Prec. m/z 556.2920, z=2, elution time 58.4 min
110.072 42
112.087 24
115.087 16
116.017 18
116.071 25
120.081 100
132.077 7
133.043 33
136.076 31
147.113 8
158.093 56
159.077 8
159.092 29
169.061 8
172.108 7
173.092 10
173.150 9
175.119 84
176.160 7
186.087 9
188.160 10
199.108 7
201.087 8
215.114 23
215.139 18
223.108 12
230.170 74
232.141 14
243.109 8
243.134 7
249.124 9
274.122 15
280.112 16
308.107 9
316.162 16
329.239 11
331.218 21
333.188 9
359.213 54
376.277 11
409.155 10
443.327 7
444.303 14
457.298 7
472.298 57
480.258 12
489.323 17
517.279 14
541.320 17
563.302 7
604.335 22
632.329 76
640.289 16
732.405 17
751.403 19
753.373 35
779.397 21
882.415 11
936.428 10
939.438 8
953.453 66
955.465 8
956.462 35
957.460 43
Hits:
#1 (+229.16)-ELC(+57.02)FTGR (prob. 99%)
Monoisotopic mass: 1110.5695 Da | Error: -0.0 ppm | Explained intensity: 59% | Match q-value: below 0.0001 | Species: Drosophila melanogaster | Neutral mass: 1110.569 Da
Fragment matches:
120.081,Imm-F
175.119,y1
632.329,b3
230.170,tag ion
472.298,b2
158.093,y1-NH3
359.213,b1
753.373,y6
133.043,Imm-C(cam)
112.087,Imm-R-NH3
215.114,y2-NH3
604.335,a3
331.218,a1
779.397,b4
751.403,a4
280.112,internal-C(+57.02)F-CO
316.162,y3-NH3
640.289,y5
274.122,internal-LC(+57.02)
232.141,y2
444.303,a2
480.258,y4
409.155,internal-C(+57.02)FT
249.124,internal-FT
333.188,y3
308.107,internal-C(+57.02)F
159.077,internal-TG

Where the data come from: Taxon: Drosophila melanogaster. The sample: extract: iPOND streptavidin pull-down of EdU-labelled nascent chromatin; multiplexed conditions: EdU pulse and thymidine chase replicates. Peptides were produced with trypsin as the protease. The fragmentation method was HCD.